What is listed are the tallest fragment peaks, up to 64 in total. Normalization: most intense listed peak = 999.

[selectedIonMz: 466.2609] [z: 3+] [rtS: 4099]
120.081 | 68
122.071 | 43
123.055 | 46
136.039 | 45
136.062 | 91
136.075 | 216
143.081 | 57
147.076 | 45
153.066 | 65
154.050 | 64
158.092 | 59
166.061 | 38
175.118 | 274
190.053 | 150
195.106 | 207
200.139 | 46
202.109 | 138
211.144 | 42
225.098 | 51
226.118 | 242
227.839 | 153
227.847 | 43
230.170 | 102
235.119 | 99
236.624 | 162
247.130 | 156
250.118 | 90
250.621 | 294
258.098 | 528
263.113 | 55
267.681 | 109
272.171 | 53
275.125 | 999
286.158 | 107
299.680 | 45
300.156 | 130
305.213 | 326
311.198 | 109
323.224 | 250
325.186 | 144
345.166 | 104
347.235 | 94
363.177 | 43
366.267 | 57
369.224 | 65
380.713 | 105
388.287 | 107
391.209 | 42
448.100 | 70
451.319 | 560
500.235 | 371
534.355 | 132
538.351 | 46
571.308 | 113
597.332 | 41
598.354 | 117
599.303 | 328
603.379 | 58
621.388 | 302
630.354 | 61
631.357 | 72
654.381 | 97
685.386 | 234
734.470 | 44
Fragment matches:
* 247.13 = a2
* 250.62 = b4 2+
* 267.68 = y2-CH4SO 2+
* 275.13 = b2
* 299.68 = y2 2+
* 300.16 = b5 2+
* 305.21 = whole tag
* 325.19 = int PQV
* 363.18 = int HPQ
* 391.21 = b7-H2O 2+
* 451.32 = y1
* 500.24 = b4
* 534.36 = y2-CH4SO
* 571.31 = a5
* 598.35 = y2
* 599.30 = b5
* 621.39 = y3-CH4SO
* 630.35 = y8 2+
* 685.39 = y3
* 734.47 = y4-CH4SO
Best hit: HHPQVLSM[+15.9949]K[+304.2071] (high)
Elemental formula: C55[13C]7H102N16[15N]2O16S
Calculated monoisotopic mass: 1395.7617 Da
Error: -0.6 ppm
Protein: Bifunctional purine biosynthesis protein ATIC (ATIC, P31939)
Residues: 469-477
Observed mass: 1395.761 Da

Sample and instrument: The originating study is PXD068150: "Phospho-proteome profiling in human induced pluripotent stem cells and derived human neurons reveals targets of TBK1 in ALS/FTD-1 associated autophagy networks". Organism of origin: Homo sapiens. Sample conditions: method: TMTpro 18-plex, Orbitrap HCD MS2. Proteins were digested with trypsin. The experiment used HCD for fragmentation.